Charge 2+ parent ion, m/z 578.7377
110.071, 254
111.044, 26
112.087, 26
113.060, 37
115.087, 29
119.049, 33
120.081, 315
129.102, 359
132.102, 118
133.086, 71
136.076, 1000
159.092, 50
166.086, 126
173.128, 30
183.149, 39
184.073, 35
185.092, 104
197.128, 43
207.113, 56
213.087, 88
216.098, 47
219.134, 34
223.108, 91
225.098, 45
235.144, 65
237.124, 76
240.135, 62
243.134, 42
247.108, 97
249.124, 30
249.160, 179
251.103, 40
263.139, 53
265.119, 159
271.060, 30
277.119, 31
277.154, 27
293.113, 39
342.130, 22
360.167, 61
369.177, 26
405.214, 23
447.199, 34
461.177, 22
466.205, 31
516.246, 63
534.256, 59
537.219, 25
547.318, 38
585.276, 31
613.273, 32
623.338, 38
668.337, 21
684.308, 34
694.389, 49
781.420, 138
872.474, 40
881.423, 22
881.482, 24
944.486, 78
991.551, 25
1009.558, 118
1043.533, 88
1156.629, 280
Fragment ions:
166.086: y1 +F
223.108: y2 +G
360.167: y3 +H
447.199: y4 +S
293.113: b2 +EY
265.119: a2
110.071: immonium H
120.081: immonium F
136.076: immonium Y
159.092: immonium W
Top candidate: EYSGSWSHGF, probability 0.98
Modified residues: none; Chemical formula: C53H65N13O17; Matched intensity: 39%; Cleavages seen: 5 of 9; Taxon: Homo sapiens

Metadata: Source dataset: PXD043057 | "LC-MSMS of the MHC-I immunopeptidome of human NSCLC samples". This sample is of Homo sapiens origin. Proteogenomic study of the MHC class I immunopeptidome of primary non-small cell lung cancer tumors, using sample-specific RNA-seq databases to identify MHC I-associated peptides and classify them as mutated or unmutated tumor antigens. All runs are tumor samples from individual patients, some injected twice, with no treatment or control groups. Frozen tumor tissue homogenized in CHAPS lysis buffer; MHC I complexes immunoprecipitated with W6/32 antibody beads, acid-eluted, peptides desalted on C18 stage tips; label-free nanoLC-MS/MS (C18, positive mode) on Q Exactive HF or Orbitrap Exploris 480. Experimental condition: material: lung tumor tissue; clinical group: non-small cell lung carcinoma; extract: MHC class I immunoprecipitation (W6/32), eluted peptides. Proteolytic digestion was not part of the sample preparation.